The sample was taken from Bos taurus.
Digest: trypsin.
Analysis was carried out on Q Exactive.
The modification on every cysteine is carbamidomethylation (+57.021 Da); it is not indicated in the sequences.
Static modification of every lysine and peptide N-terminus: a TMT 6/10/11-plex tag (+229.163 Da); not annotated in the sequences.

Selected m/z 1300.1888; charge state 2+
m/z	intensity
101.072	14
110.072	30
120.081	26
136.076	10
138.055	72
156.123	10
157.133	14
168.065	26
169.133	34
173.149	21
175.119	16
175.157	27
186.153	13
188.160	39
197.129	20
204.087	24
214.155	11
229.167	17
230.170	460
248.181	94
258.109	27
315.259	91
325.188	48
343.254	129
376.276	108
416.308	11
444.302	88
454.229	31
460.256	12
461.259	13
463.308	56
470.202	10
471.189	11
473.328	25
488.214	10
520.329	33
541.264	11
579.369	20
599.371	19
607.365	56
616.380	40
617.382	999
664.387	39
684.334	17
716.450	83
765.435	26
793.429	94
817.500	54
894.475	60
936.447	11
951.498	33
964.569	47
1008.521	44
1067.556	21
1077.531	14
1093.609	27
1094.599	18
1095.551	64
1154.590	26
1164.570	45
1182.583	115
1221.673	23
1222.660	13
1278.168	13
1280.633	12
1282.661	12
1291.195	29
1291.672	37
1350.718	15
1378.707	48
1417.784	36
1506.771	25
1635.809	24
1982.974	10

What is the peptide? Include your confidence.
ITYGETGGSSPVQEFTVPGSK (secure, 99%)

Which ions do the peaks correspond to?
617.382 is y4, 230.170 is cleaved tag, 343.254 is b1, 1182.583 is b10, 376.276 is y1, 793.429 is b5, 315.259 is a1, 444.302 is b2, 716.450 is y5, 1095.551 is b9, 894.475 is b6, 607.365 is b3, 463.308 is y2, 817.500 is y6, 325.188 is internal PVQ, 1378.707 is b12, 964.569 is y7, 1164.570 is b10-H2O, 1008.521 is b8, 664.387 is b4, 1291.672 is p-NH3++, 1417.784 is y11, 169.133 is internal PV-CO, 520.329 is y3, 951.498 is b7, 454.229 is internal PVQE, 258.109 is internal QE, 1093.609 is y8, 765.435 is a5, 1154.590 is a10, 120.081 is F immonium, 1506.771 is b13, 1635.809 is b14, 1221.673 is y9, 1067.556 is a9, 579.369 is a3, 197.129 is internal PV, 599.371 is y4-H2O, 1350.718 is a12, 101.072 is Q immonium, 416.308 is a2, 1982.974 is b17, 136.076 is Y immonium